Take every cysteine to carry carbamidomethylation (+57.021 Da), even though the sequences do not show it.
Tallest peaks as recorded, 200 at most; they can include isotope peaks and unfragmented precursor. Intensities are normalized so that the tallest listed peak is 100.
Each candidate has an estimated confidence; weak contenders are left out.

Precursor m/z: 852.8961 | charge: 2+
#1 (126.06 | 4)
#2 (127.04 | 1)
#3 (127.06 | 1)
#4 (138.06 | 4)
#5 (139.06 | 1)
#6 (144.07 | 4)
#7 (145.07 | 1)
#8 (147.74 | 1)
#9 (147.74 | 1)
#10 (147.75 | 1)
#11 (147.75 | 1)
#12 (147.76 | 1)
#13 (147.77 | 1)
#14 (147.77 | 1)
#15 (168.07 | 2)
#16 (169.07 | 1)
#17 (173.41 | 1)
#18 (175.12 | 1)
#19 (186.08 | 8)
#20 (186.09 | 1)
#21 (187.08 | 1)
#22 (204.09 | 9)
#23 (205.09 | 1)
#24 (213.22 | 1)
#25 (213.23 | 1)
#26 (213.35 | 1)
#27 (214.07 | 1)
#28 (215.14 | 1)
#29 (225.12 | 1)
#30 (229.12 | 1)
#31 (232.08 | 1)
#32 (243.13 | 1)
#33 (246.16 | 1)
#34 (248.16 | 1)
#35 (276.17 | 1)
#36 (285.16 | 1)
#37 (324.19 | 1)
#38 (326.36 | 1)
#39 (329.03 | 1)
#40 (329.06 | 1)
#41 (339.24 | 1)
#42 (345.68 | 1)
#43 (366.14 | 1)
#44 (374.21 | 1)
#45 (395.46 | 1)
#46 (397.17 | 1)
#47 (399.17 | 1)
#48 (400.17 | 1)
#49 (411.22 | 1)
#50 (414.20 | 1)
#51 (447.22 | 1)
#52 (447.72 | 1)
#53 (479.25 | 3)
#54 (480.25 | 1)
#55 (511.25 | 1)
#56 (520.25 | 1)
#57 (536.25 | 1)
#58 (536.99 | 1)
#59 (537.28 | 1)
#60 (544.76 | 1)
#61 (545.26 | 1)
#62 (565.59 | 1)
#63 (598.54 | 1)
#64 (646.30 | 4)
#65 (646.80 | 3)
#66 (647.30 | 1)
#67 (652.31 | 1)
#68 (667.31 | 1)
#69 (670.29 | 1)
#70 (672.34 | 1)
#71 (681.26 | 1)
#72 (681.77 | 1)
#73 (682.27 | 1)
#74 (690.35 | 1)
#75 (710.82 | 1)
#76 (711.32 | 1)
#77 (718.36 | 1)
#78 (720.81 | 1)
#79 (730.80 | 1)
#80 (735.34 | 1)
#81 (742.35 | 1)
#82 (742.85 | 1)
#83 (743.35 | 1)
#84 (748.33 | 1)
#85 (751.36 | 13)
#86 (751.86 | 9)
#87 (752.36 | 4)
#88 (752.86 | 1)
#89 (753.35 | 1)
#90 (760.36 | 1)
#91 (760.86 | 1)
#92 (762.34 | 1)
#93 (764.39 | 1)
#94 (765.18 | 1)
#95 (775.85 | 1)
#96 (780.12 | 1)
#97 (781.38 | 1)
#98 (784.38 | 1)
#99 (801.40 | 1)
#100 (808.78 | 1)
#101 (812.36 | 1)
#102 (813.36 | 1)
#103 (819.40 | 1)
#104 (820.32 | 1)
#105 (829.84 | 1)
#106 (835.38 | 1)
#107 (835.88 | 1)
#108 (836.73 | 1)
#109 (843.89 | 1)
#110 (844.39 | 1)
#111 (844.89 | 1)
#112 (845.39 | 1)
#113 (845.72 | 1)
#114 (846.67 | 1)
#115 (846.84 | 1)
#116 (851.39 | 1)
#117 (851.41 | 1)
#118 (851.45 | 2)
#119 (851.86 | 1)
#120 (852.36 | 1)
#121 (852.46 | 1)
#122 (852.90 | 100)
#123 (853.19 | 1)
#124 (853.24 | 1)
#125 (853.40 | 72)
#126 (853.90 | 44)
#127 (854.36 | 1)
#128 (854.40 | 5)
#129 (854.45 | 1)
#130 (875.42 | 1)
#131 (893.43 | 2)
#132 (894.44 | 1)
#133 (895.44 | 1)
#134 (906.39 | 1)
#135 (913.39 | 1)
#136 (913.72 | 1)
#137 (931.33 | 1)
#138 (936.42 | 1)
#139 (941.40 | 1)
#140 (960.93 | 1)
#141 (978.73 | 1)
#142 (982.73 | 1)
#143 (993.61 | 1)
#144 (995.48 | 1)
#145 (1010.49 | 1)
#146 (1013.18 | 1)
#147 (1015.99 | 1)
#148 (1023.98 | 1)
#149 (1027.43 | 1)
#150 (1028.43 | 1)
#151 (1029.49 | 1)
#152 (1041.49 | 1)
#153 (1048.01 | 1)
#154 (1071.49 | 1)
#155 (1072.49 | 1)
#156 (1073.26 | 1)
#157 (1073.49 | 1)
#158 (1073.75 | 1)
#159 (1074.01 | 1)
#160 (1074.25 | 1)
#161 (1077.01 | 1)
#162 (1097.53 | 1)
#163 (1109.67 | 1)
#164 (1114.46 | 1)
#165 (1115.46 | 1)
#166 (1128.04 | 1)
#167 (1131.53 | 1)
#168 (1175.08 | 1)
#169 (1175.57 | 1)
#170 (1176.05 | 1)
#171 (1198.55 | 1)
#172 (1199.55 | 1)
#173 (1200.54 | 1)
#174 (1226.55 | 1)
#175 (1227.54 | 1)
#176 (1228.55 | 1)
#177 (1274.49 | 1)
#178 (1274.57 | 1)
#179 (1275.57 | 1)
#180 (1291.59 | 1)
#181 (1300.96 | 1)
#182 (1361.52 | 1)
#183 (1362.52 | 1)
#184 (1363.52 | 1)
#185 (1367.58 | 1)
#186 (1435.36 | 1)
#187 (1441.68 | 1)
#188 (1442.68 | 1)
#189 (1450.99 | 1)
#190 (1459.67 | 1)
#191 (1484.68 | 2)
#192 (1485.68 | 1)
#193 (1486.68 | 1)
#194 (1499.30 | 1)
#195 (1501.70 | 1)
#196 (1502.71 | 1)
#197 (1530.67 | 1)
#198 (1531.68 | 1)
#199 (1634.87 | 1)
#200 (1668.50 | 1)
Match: GQVEPWDERET[HexNAc]R 90%
PTMs: an N-acetylhexosamine on T11; Formula: C71H109N21O28; Cleavages seen: 8 of 11; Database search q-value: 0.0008; Measured neutral mass: 1703.778 Da; Stretches of unproven order: G1-Q2, W6-D7, R9-E10
Ions assigned: y1 (175.12); b2 (186.09); b3 (285.16); b4-17 (397.17); internal PWD (399.17); internal PWD isotope (400.17); b4 (414.20); y2 (479.25); y2 isotope (480.25); b5 (511.25); y8^2 (646.30); y8^2 isotope (646.80); y8^2 2nd isotope (647.30); y9^2 (710.82); y9^2 isotope (711.32); y10-18^2 (751.36); y10-18^2 isotope (751.86); y10-18^2 2nd isotope (752.36); y10-18^2 3rd isotope (752.86); y10^2 (760.36); y10^2 isotope (760.86); y4 (764.39); b7 (812.36); internal PWDERE (813.36); precursor-18^2 (843.89); precursor-18^2 isotope (844.39); precursor-18^2 2nd isotope (844.89); precursor-18^2 3rd isotope (845.39); precursor^2 (852.90); precursor^2 isotope (853.40); precursor^2 2nd isotope (853.90); precursor^2 3rd isotope (854.40); y5-18 (875.42); y5 (893.43); y5 isotope (894.44); y5 2nd isotope (895.44); b8 (941.40); a10 (1198.55); a10 isotope (1199.55); b10 (1226.55); b10 isotope (1227.54); b10 2nd isotope (1228.55); y8-17 (1274.57); y8-17 isotope (1275.57); y8 (1291.59); y10-18 (1501.70); y10-18 isotope (1502.71); b11 (1530.67); b11 isotope (1531.68)

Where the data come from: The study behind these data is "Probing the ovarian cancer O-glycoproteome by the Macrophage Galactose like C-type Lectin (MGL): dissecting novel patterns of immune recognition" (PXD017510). Organism: Homo sapiens. Conditions of this sample: strain: SKOV-3; material: total cell lysate; genotype: COSMC knockout (SimpleCell); medium: McCoy's 5a with 10% fetal calf serum; health: ovarian cancer; extract: VVA lectin weak affinity chromatography Tn-glycopeptide enrichment. The peptides come from proteins digested with trypsin. Instrument = Orbitrap Fusion; fragmentation = HCD.